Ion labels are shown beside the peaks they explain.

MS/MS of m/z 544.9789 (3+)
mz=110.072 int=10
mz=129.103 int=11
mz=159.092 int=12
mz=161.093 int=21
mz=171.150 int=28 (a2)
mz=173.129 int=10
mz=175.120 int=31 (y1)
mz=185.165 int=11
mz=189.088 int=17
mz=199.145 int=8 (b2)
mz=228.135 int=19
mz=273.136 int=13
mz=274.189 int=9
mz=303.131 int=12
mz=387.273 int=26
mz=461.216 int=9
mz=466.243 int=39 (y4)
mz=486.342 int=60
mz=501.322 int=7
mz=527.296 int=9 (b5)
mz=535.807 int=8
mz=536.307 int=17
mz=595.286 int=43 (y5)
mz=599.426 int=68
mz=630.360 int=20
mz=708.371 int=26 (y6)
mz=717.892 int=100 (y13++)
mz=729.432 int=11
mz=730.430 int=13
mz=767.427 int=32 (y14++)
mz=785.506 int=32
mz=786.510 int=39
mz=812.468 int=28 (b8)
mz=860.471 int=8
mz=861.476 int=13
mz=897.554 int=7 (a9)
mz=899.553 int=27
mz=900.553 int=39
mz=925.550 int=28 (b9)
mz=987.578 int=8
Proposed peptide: VVGDRLTALLEGAYR
ID confidence: very high
Chemical formula: C72H121N21O22 | Theoretical neutral mass: 1631.8995 Da | Precursor error: +9.4 ppm | Share of listed intensity explained: 41% | Species: Nitratidesulfovibrio vulgaris | Precursor neutral mass: 1631.915 Da | Order taken from the database: G3-R5, L6-A8, G12-Y14
Apparently also in the isolation window: TSNWLVLVR (2+), giving 189.088 = b2 | 274.189 = y2 | 303.131 = b3 | 387.273 = y3 | 486.342 = y4 | 599.426 = y5 | 785.506 = y6 | 899.553 = y7

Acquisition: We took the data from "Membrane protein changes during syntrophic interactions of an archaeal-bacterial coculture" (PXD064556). The study covers Nitratidesulfovibrio vulgaris str. Hildenborough and Methanococcus maripaludis S2. Experimental condition: material: whole cells; medium: CCMA medium, anaerobic, 37 °C; time: stationary phase. The enzyme used for digestion was trypsin. Fragmentation by HCD; spectra measured on Orbitrap Exploris 480.